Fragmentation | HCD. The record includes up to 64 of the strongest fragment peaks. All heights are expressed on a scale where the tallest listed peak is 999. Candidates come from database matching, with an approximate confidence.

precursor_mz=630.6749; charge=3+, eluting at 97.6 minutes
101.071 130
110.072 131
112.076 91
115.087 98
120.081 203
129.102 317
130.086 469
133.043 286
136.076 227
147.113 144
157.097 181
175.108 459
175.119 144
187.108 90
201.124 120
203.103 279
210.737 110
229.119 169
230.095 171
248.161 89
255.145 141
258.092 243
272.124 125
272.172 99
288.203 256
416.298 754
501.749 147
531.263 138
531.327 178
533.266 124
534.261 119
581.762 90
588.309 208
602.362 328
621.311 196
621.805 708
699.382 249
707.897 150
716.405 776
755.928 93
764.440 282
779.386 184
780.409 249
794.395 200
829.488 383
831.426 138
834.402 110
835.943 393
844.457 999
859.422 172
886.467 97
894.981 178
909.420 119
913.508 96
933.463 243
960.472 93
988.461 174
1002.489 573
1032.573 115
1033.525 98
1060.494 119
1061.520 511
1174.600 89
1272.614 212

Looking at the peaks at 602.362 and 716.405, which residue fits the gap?
A gap of 114.043 fits asparagine (N), residue mass 114.043.

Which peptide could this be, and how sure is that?
1. TTC[Carbamidomethyl]LRFPGQLNADLRK, probability 99%

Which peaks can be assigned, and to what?
* 147.11 = y1
* 416.30 = y3
* 531.33 = y4
* 602.36 = y5
* 716.41 = y6
* 829.49 = y7
* 707.90 = y12(2+)
* 764.44 = y13(2+)
* 844.46 = y14(2+)
* 894.98 = y15(2+)
* 203.10 = b2
* 779.39 = b6
* 933.46 = b8
* 1061.52 = b9
* 531.26 = b9(2+)
* 1174.60 = b10
* 794.40 = b14(2+)
* 129.10 = y1-H2O
* 130.09 = y1-NH3
* 699.38 = y6-NH3
* 755.93 = y13-NH3(2+)
* 835.94 = y14-NH3(2+)
* 886.47 = y15-NH3(2+)
* 175.11 = a2
* 1033.53 = a9
* 201.12 = int. DL-CO
* 229.12 = int. DL
* 101.07 = imm Q
* 120.08 = imm F
* 133.04 = imm C(cam)